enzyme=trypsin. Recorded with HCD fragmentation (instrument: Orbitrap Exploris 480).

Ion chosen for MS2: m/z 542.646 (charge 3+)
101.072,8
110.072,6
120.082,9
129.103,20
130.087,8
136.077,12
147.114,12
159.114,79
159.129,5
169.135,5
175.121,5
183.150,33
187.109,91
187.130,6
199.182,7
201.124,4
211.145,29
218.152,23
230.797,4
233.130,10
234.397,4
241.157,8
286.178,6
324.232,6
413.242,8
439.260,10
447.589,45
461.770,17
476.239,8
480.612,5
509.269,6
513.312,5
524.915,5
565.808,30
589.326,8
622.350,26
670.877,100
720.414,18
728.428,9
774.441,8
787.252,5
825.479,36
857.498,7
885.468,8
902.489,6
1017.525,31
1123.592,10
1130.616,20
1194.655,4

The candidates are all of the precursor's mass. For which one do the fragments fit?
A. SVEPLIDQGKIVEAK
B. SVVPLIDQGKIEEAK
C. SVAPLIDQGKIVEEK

The answer is SVVPLIDQGKIEEAK, option B. Count the b and y ions that match: 4 for A, 15 for B and 3 for C.

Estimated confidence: 99%
Labelled peaks: y1 = 147.114 | y2 = 218.152 | y4 = 476.239 | y5 = 589.326 | y7 = 774.441 | y8 = 902.489 | y9 = 1017.525 | y9++ = 509.269 | y10 = 1130.616 | y10++ = 565.808 | y11++ = 622.350 | y12++ = 670.877 | y12+++ = 447.589 | y13++ = 720.414 | y13+++ = 480.612 | b2 = 187.109 | b3 = 286.178 | y1-H2O = 129.103 | y1-NH3 = 130.087 | y2-NH3 = 201.124 | y8-NH3 = 885.468 | a2 = 159.114 | internal PL-CO = 183.150 | internal PL = 211.145 | internal PLI = 324.232 | internal PLID = 439.260 | Q immonium = 101.072